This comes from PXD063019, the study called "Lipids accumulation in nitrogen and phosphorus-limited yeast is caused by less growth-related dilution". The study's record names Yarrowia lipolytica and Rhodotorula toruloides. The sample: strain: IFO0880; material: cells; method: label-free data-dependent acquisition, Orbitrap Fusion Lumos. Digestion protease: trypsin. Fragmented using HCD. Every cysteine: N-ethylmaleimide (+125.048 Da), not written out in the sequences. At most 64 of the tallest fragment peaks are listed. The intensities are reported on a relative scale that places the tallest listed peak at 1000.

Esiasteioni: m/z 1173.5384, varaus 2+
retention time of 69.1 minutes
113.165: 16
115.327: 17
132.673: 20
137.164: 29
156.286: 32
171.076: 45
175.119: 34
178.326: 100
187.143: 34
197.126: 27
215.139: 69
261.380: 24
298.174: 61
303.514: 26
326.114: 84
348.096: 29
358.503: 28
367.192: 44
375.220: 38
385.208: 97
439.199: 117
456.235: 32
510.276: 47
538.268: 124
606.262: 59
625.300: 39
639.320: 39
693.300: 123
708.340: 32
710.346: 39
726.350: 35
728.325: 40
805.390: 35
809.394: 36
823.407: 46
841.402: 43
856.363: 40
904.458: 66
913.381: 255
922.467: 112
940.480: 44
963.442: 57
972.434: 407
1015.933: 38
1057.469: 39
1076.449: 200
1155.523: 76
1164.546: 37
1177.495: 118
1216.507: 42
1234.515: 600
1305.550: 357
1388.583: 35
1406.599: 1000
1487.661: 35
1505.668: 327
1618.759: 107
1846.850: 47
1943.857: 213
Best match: LTTSPCLVTAGTYGYSGNMER, very high, 99%
Modifications: only the fixed ones | Precursor error: -1.9 ppm | Intensity explained: 83% | Bond coverage: 14 of 20 | Stretches of unproven order: L1-T2, T3-S4, P5-C6, G17-E20
Peak assignments: 175.119: y1 +R; 606.262: y5; 693.300: y6 +S; 856.363: y7 +Y; 913.381: y8 +G; 1076.449: y9 +Y; 1177.495: y10 +T; 1234.515: y11 +G; 1305.550: y12 +A; 1406.599: y13 +T; 1505.668: y14 +V; 1618.759: y15 +L; 1943.857: y17 +PC; 972.434: y17²⁺; 215.139: b2 +LT; 728.325: b6; 841.402: b7 +L; 940.480: b8 +V; 1216.507: y11-H2O; 1388.583: y13-H2O; 1487.661: y14-H2O; 1057.469: y19-H2O²⁺; 197.126: b2-H2O; 298.174: b3-H2O; 385.208: b4-H2O; 823.407: b7-H2O; 922.467: b8-H2O; 187.143: a2; 1164.546: precursor-H2O²⁺; 326.114: internal-PC; 439.199: internal-PCL; 538.268: internal-PCLV; 639.320: internal-PCLVT